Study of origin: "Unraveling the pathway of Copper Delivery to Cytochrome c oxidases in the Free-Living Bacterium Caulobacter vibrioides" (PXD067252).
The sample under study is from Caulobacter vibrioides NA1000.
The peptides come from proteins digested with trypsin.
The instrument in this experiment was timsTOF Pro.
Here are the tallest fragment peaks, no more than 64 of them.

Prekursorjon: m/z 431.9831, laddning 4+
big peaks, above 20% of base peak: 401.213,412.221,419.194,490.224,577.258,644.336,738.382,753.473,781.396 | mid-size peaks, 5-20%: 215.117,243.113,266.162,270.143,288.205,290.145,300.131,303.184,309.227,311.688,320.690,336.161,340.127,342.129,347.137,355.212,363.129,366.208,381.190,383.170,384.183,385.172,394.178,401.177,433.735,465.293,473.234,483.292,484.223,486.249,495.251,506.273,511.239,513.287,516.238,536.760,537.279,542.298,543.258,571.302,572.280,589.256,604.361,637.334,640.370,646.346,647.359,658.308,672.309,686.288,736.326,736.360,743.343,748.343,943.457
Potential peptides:
1. VKGPTVAAGYHKDPER (high)
Molecular formula: C76H121N23O23 | Theoretical neutral mass: 1723.9006 Da | Bonds covered: 7 of 15 | Organism: Caulobacter vibrioides | Measured neutral mass: 1723.903 Da
Peak annotations: y3 (401.213) | y6 (781.396) | y5 (644.336) | y10(2+) (572.280) | y4 (516.238) | y9(2+) (536.760) | y3-17 (384.183) | internal HKD (381.190) | internal DPE (342.129) | b5 (483.292)